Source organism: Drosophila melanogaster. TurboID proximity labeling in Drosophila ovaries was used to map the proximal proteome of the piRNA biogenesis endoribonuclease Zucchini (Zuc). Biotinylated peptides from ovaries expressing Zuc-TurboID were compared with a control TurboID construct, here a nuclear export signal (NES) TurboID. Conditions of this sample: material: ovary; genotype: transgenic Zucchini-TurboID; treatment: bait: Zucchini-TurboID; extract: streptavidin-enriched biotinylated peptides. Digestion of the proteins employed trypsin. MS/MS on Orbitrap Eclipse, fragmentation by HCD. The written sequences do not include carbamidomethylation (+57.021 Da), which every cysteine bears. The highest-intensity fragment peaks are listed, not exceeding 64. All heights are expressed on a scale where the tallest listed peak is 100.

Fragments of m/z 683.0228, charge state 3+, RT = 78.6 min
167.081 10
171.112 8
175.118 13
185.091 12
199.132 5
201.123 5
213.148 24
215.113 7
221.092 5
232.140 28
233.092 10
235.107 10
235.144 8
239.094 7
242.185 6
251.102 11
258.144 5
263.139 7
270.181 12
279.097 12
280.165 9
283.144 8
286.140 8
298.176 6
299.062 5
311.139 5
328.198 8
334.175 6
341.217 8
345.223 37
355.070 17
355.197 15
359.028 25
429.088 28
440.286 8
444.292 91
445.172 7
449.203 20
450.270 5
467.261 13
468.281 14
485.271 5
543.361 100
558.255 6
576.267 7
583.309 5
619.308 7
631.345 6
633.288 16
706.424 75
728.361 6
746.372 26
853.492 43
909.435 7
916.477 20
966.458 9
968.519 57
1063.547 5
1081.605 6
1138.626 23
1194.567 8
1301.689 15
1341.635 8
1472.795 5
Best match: YDPSIGIYGLDFYVVLGR
Estimated confidence: secure
Close rivals: none
Precursor error: +0.2 ppm | Explained intensity: 79% | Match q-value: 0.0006 | Source protein: Large ribosomal subunit protein uL5 (RpL11, P46222) | Species: Drosophila melanogaster
Assigned peaks: 167.081 [int PS-18], 171.112 [int IG], 175.118 [y1], 185.091 [int PS], 201.123 [int SI], 215.113 [y2-17], 221.092 [int YG], 232.140 [y2], 235.144 [int YV-28], 251.102 [a2], 258.144 [int SIG], 263.139 [int YV], 270.181 [int VLG], 279.097 [b2], 280.165 [int PSI-18], 283.144 [int FY-28], 286.140 [int GLD], 298.176 [int PSI], 311.139 [int FY], 328.198 [y3-17], 334.175 [int GIY], 345.223 [y3], 355.197 [int PSIG], 444.292 [y4], 445.172 [b4-18], 449.203 [int YGLD], 468.281 [int PSIGI], 543.361 [y5], 558.255 [b5-18], 576.267 [b5], 631.345 [int PSIGIY], 633.288 [b6], 706.424 [y6], 728.361 [b7-18], 746.372 [b7], 853.492 [y7], 909.435 [b8], 966.458 [b9], 968.519 [y8], 1081.605 [y9], 1138.626 [y10], 1194.567 [b11], 1301.689 [y11], 1341.635 [b12]